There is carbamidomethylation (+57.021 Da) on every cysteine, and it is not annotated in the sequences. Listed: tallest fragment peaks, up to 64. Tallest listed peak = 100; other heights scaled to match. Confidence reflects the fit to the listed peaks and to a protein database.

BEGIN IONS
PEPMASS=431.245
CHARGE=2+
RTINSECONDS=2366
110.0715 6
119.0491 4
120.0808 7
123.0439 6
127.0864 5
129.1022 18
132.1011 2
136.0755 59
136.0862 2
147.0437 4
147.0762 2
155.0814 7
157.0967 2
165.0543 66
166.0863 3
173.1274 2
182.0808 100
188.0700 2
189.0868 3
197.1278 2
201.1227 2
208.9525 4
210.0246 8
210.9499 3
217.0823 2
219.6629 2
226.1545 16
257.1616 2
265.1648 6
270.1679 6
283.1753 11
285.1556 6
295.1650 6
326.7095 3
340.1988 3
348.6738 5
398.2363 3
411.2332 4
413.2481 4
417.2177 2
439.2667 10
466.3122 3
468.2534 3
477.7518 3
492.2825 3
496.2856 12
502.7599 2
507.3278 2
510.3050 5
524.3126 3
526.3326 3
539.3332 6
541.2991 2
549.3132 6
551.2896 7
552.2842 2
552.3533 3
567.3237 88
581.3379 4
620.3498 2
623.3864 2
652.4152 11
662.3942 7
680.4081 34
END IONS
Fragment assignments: 182.0808 -> y1, 295.1650 -> y2, 155.0814 -> b2, 283.1753 -> b3, 340.1988 -> b4, 439.2667 -> b5, 496.2856 -> b6, 567.3237 -> b7, 680.4081 -> b8, 265.1648 -> b3-H2O, 549.3132 -> b7-H2O, 662.3942 -> b8-H2O, 127.0864 -> a2, 539.3332 -> a7, 652.4152 -> a8, 129.1022 -> int GV-CO, 157.0967 -> int GV, 226.1545 -> int PK, 285.1556 -> int GVGA, 510.3050 -> int PKGVGA, 136.0755 -> imm. Y
Peptide: GPKGVGAIY, 99%
Matched intensity: 67%
Protein match: Cysteine desulfurase (NFS1, Q9Y697)
Location: 261-269
Taxon: Homo sapiens
Residues whose order the peaks leave open: G1-P2

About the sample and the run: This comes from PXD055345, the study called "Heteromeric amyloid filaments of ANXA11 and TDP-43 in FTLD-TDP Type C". Material from Homo sapiens was analysed. Experimental condition: material: prefrontal cortex, sarkosyl-insoluble filament extract; clinical group: FTLD-TDP type C; extract: sarkosyl-insoluble, chymotrypsin digest; fraction: 2. Digestion enzyme: chymotrypsin. Peptides were fragmented with HCD and the spectra were recorded on Q Exactive Plus.